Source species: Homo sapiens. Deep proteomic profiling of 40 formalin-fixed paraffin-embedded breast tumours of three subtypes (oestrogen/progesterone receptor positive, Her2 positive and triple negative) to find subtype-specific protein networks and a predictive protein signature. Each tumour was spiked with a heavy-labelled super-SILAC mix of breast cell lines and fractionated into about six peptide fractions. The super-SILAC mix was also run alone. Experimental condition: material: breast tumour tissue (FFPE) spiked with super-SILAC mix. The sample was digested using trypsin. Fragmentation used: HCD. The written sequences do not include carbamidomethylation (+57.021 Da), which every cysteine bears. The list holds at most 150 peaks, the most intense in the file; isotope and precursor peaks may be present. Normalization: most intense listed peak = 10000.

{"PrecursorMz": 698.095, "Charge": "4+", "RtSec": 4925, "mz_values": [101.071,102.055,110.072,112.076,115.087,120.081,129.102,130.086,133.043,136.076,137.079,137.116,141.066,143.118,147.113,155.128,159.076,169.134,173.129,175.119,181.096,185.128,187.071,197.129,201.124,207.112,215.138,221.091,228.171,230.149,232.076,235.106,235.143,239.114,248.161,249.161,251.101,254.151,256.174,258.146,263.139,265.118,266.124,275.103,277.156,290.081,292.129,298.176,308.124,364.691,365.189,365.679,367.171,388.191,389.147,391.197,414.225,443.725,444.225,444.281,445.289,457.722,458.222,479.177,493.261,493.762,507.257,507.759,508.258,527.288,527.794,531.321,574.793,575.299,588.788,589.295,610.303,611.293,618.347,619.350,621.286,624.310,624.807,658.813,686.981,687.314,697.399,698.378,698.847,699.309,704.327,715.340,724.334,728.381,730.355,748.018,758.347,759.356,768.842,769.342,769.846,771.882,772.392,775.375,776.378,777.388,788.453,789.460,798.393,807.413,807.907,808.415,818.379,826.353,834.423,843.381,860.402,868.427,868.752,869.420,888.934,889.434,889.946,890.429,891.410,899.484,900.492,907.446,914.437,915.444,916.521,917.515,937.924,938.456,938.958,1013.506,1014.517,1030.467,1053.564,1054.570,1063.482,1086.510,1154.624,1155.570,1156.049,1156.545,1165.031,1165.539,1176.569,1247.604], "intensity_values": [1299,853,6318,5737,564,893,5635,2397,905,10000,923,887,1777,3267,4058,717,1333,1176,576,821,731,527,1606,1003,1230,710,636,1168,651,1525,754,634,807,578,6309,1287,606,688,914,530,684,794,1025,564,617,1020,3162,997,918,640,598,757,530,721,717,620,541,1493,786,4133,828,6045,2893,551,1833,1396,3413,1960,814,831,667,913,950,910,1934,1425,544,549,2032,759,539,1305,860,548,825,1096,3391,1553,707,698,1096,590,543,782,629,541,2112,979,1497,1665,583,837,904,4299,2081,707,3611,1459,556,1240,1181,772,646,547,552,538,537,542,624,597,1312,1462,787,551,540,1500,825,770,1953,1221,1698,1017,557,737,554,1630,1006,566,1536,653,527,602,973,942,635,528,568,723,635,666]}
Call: [Acetyl]-ADYEKHKVYACEVTHQGLSSPVTK, more likely than not, 65%; else ADYEKHK[Acetyl]VYACEVTHQGLSSPVTK, less likely, 25%; else ADYEK[Acetyl]HKVYACEVTHQGLSSPVTK, less likely, 10%
Annotated peaks, taking the likeliest candidate: 101.071 Q immonium; 102.055 E immonium; 110.072 H immonium; 129.102 y1-H2O; 130.086 y1-NH3; 133.043 C(cam) immonium; 136.076 Y immonium; 137.079 Y immonium+i; 147.113 y1; 169.134 PV-CO internal; 173.129 VT-CO internal; 197.129 PV internal; 201.124 VT internal; 207.112 YA-CO internal; 228.171 KV internal; 230.149 y2-H2O; 232.076 AC internal; 235.106 YA internal; 235.143 VY-CO internal; 239.114 TH internal; 248.161 y2; 249.161 y2+i; 258.146 EK internal; 263.139 VY internal; 266.124 HQ internal; 290.081 CE internal; 298.176 PVT internal; 367.171 THQ internal; 389.147 CEV internal; 444.281 y4; 457.722 b7(2+); 458.222 b7(2+)+i; 507.257 b8(2+); 507.759 b8(2+)+i; 508.258 b8(2+)+2i; 527.288 y10(2+); 527.794 y10(2+)+i; 531.321 y5; 588.788 b9(2+); 589.295 b9(2+)+i; 618.347 y6; 619.350 y6+i; 624.310 b10(2+); 624.807 b10(2+)+i; 686.981 b17(3+); 687.314 b17(3+)+i; 704.327 b11(2+); 768.842 b12(2+); 769.342 b12(2+)+i; 769.846 b12(2+)+2i; 771.882 y14(2+); 788.453 y8; 789.460 y8+i; 798.393 y15-H2O(2+); 818.379 b13(2+); 888.934 y16(2+); 889.434 y16(2+)+i; 899.484 y9-NH3; 900.492 y9-NH3+i; 914.437 b7; 915.444 b7+i; 916.521 y9; 938.456 y17(2+); 938.958 y17(2+)+i; 1013.506 b8; 1014.517 b8+i; 1053.564 y10; 1054.570 y10+i; 1086.510 b18(2+); 1154.624 y11; 1165.031 b20-NH3(2+); 1165.539 b20-NH3(2+)+i; 1176.569 b9; 1247.604 b10